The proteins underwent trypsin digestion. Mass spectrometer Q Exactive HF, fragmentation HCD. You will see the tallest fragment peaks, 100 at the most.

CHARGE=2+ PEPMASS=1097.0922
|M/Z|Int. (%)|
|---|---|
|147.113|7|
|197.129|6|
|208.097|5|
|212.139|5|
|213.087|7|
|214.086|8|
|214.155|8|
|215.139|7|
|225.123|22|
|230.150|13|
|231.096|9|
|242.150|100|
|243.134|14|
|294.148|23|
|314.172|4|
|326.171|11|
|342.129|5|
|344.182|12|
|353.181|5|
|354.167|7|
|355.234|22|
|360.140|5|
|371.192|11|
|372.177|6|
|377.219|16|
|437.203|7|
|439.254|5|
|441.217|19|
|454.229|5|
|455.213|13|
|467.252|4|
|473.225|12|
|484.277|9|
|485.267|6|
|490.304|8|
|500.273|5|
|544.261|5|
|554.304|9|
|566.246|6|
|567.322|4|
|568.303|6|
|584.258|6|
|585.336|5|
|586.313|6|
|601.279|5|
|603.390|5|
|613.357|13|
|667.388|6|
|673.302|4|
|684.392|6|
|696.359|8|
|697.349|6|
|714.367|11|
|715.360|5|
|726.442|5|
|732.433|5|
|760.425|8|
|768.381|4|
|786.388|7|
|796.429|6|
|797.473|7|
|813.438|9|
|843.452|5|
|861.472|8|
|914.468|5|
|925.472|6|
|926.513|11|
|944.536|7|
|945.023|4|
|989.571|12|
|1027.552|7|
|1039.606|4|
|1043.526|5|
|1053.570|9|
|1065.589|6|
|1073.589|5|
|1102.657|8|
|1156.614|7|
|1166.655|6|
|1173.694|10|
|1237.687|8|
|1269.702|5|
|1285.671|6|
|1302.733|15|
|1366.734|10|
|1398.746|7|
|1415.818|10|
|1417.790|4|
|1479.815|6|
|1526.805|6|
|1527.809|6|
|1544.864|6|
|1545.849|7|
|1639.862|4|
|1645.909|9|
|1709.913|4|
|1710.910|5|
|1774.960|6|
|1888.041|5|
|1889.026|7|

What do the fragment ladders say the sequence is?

With m/z 1097.0922 and charge 2+, the precursor has a neutral mass of 2192.170 Da.

Reading from the C-terminal end, the y series starts at water plus a proton (19.018):
y1 147.113: +128.095 = K
y2 294.148: +147.035 = M(+15.99)
y3 441.217: +147.069 = F
y4 554.304: +113.087 = L/I
y5 667.388: +113.084 = L/I
y6 796.429: +129.041 = E
y7 925.472: +129.043 = E
y8 1053.570: +128.098 = K
y9 1166.655: +113.085 = L/I
y10 1237.687: +71.032 = A
y11 1366.734: +129.047 = E
y12 1479.815: +113.081 = L/I
y14 1709.913: +230.098 = maybe E + T, or M + V; order not shown
Subtract the last y ion from the whole peptide (MH+): 483.26 = a gap, not read here

b ions, from the N-terminus, starting at a proton (1.007):
b2 242.150: +241.143 = maybe L/I + Q; order not shown
b3 355.234: +113.084 = L/I
b4 484.277: +129.043 = E
b6 714.367: +230.090 = maybe E + T, or M + V; order not shown
b? 1526.805: +812.438 = a gap, not read here

Partial sequence: [gap 241.143]LE[gap 230.090]LEALKEELLFM(ox)K. Any L could be I.

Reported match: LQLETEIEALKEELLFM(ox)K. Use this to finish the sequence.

LQ weighs 241.143, for the gap of 241.143.
TE weighs 230.090, for the gap of 230.090.
The whole peptide comes to 2192.165 Da, against 2192.170 measured.

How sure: secure, 99%
Peak assignments: 147.113 -> y1, 214.155 -> a2, 225.123 -> b2-17, 230.150 -> y2-64, 242.150 -> b2, 294.148 -> y2, 314.172 -> int IEA, 326.171 -> int LET-18, 342.129 -> int ETE-18, 344.182 -> int LET, 353.181 -> int QLE-18, 354.167 -> int EIE-18, 355.234 -> b3, 360.140 -> int ETE, 371.192 -> int QLE, 372.177 -> int EIE, 377.219 -> y3-64, 441.217 -> y3, 467.252 -> b4-17, 473.225 -> int LETE, 484.277 -> b4, 490.304 -> y4-64, 500.273 -> int LKEE, 554.304 -> y4, 567.322 -> b5-18, 568.303 -> b5-17, 603.390 -> y5-64, 667.388 -> y5, 696.359 -> b6-18, 697.349 -> b6-17, 714.367 -> b6, 732.433 -> y6-64, 796.429 -> y6, 861.472 -> y7-64, 925.472 -> y7, 989.571 -> y8-64, 1053.570 -> y8, 1102.657 -> y9-64, 1166.655 -> y9, 1173.694 -> y10-64, 1237.687 -> y10, 1302.733 -> y11-64, 1366.734 -> y11, 1415.818 -> y12-64, 1479.815 -> y12, 1526.805 -> b13, 1527.809 -> b13 isotope, 1544.864 -> y13-64, 1639.862 -> b14, 1645.909 -> y14-64, 1709.913 -> y14, 1710.910 -> y14 isotope, 1774.960 -> y15-64, 1888.041 -> y16-64